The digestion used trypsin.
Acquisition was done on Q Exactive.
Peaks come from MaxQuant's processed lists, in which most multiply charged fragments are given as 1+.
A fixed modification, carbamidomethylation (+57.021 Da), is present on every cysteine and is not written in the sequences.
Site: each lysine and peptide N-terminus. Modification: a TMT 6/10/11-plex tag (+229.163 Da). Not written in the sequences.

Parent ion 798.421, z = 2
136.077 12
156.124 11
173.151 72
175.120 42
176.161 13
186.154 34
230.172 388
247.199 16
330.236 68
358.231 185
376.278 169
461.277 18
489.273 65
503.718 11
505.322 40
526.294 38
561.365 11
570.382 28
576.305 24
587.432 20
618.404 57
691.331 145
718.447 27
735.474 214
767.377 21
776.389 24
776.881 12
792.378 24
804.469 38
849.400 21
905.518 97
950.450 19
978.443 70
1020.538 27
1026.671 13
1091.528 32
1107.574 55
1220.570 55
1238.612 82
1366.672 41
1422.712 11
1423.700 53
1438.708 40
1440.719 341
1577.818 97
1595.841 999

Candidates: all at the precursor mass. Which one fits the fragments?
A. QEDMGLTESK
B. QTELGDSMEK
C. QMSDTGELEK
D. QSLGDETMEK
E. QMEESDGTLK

C = QMSDTGELEK.

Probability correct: 0.99
Matched peaks: 230.172 intact tag | 330.236 a1 | 358.231 b1 | 376.278 y1 | 461.277 a2 | 489.273 b2 | 505.322 y2 | 576.305 b3 | 618.404 y3 | 691.331 b4 | 792.378 b5 | 804.469 y5 | 849.400 b6 | 905.518 y6 | 950.450 a7 | 978.443 b7 | 1020.538 y7 | 1091.528 b8 | 1107.574 y8 | 1220.570 b9 | 1238.612 y9 | 1595.841 parent